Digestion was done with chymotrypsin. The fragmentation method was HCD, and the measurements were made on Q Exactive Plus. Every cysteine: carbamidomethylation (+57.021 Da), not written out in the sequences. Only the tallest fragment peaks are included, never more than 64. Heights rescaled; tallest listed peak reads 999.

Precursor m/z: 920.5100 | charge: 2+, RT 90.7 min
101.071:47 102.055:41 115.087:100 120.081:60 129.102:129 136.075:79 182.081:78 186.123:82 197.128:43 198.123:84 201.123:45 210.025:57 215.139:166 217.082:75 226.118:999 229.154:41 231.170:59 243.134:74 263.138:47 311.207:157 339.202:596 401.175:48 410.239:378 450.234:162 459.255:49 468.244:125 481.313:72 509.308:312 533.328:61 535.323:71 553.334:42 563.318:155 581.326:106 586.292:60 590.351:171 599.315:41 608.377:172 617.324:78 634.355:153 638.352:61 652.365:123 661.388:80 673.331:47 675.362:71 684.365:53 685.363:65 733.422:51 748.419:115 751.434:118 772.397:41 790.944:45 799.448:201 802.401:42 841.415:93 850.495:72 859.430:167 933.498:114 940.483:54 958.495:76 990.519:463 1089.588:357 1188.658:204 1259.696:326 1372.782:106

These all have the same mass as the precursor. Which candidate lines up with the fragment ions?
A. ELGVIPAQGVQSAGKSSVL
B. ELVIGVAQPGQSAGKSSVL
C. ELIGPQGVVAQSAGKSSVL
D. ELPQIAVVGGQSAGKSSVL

D, that is, ELPQIAVVGGQSAGKSSVL. The number of matched b and y ions is 7 for A, 8 for B, 8 for C and 18 for D.

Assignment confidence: 99%
Peaks accounted for: int(PQ) at 226.118 | int(LPQ) at 339.202 | y11 at 990.519 | int(PQIA) at 410.239 | y12 at 1089.588 | y14 at 1259.696 | int(PQIAV) at 509.308 | y13 at 1188.658 | y17^2 at 799.448 | int(PQIAVV) at 608.377 | y6 at 590.351 | a2 at 215.139 | b4-18 at 450.234 | b5-18 at 563.318 | b6-18 at 634.355 | b4 at 468.244 | b6 at 652.365 | b7 at 751.434 | y8 at 748.419 | y10 at 933.498 | b5 at 581.326 | y15 at 1372.782 | int(PQ-28) at 198.123 | int(GK) at 186.123 | y7 at 661.388 | b2 at 243.134 | b8 at 850.495 | y5 at 533.328 | y2 at 231.170 | b7-18 at 733.422 | Imm-Q at 101.071 | a5 at 553.334 | a1 at 102.055